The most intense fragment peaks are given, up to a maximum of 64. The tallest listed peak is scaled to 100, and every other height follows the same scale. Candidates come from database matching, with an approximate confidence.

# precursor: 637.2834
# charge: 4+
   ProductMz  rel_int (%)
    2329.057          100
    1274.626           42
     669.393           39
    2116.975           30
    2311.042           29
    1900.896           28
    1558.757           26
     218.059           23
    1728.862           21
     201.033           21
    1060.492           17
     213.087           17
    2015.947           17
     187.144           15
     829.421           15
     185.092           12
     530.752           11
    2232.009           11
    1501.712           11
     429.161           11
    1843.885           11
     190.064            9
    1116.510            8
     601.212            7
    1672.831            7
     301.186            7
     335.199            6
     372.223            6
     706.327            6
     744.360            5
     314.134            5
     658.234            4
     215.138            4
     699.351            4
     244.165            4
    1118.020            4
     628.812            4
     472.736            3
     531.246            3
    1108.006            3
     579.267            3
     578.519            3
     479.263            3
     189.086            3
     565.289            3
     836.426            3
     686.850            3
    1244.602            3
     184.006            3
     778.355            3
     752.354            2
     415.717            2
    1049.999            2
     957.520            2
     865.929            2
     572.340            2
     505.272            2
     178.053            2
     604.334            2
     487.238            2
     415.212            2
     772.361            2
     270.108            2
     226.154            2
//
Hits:
#1 GC[Carbamidomethyl]PDTDGDGIADKDD[Carbamidomethyl]KC[Carbamidomethyl]PTVAGPK | 65%
#2 GC[Carbamidomethyl]PDTDGDGIADKD[Carbamidomethyl]DKC[Carbamidomethyl]PTVAGPK | 10%
Neutral mass: 2545.104 Da
What each peak is for the first candidate:
- int. PD-CO, 185.092
- a2, 190.064
- int. PD, 213.087
- b2, 218.059
- y2-H2O, 226.154
- y2, 244.165
- y3, 301.186
- int. PDT, 314.134
- y7²⁺, 335.199
- y4, 372.223
- y8²⁺, 415.212
- int. PDTD, 429.161
- y9²⁺, 479.263
- y10²⁺, 565.289
- y6, 572.340
- int. PDTDGD, 601.212
- y7, 669.393
- y12²⁺, 686.850
- y20³⁺, 706.327
- y13²⁺, 744.360
- y8, 829.421
- y15²⁺, 836.426
- y9, 957.520
- y20-H2O²⁺, 1049.999
- y21-NH3²⁺, 1108.006
- y21²⁺, 1116.510
- y11, 1244.602
- y14, 1558.757
- y16, 1728.862
- y17, 1843.885
- y18, 1900.896
- y19, 2015.947
- y20, 2116.975
- y21, 2232.009
- y22-H2O, 2311.042
- y22, 2329.057

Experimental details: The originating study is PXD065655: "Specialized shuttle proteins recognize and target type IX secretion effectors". Organism: Flavobacterium johnsoniae. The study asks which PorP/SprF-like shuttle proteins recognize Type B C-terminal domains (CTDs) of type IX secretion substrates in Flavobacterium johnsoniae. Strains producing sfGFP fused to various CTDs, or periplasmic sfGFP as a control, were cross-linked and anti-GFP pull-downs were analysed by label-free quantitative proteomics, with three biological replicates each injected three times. Conditions of this sample: strain: CJ1827 (streptomycin-resistant derivative of ATCC 17061); material: cell lysate; medium: Casitone Yeast Extract (CYE); extract: anti-GFP co-immunoprecipitation after DSSO cross-linking. The digesting enzyme was trypsin. The peptides were measured on Q Exactive Plus. Charge deconvolution was applied to those fragments whose charge was readable.